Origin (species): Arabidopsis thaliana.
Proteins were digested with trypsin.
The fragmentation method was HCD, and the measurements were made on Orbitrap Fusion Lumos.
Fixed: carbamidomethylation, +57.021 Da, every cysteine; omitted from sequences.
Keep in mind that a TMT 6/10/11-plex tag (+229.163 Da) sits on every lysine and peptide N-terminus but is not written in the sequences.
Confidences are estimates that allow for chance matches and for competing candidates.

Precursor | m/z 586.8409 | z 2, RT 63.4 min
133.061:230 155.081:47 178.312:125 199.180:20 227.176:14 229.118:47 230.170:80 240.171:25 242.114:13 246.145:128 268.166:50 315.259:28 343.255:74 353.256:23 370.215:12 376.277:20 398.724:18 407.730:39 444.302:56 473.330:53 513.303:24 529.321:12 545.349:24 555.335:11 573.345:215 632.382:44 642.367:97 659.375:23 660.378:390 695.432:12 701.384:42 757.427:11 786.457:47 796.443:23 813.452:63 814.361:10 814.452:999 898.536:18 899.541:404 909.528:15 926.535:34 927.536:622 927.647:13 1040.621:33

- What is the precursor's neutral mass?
  That works out to 1171.667 Da: (m/z − 1.00728) × 2.

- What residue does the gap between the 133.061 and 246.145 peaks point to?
  Gap 113.084: leucine or isoleucine (L/I), residue mass 113.084.

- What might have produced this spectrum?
  LTESPGLIN
How sure: 0.99
Runners-up: n/a

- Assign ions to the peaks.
  y1 133.061 | int(PG) 155.081 | int(LI-CO) 199.180 | int(LI) 227.176 | y2-NH3 229.118 | intact tag 230.170 | int(SPG) 242.114 | y2 246.145 | int(PGL) 268.166 | a1 315.259 | b1 343.255 | b2 444.302 | y5 513.303 | a3 545.349 | b3-H2O 555.335 | b3 573.345 | a4 632.382 | b4-H2O 642.367 | b4 660.378 | b5 757.427 | a6 786.457 | b6-H2O 796.443 | b6 814.452 | a7 899.541 | b7-H2O 909.528 | b7 927.536 | b8 1040.621

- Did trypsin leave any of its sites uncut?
  No site was missed.